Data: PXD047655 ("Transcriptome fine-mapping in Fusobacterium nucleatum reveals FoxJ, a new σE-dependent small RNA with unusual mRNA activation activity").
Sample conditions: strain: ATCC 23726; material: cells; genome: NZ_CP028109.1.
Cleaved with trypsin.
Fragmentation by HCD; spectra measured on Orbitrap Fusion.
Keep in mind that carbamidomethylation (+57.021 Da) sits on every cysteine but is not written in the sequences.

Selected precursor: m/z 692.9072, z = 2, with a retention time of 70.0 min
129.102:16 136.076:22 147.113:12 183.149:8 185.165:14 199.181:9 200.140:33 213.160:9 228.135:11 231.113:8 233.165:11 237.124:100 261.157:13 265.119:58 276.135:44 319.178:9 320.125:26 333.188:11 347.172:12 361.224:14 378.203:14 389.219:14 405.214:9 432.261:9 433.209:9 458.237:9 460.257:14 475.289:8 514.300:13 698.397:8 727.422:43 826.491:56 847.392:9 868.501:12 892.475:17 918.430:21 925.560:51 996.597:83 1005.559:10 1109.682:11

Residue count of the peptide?
Its length is 14 residues.

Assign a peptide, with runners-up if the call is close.
* AGFIAVVGRPNVGK | firm

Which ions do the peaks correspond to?
y1-18 = 129.10 | y1 = 147.11 | b3 = 276.14 | a4 = 361.22 | b4 = 389.22 | a5 = 432.26 | b5 = 460.26 | y5 = 514.30 | y7 = 727.42 | y8 = 826.49 | y9 = 925.56 | y10 = 996.60 | y11 = 1109.68
Probably co-isolated: TYLLSTQTTLNK, 2+, precursor 691.88. Ions: y2 = 261.16 | b2 = 265.12 | b3 = 378.20 | y4 = 475.29 | y8 = 892.48 | y9 = 1005.56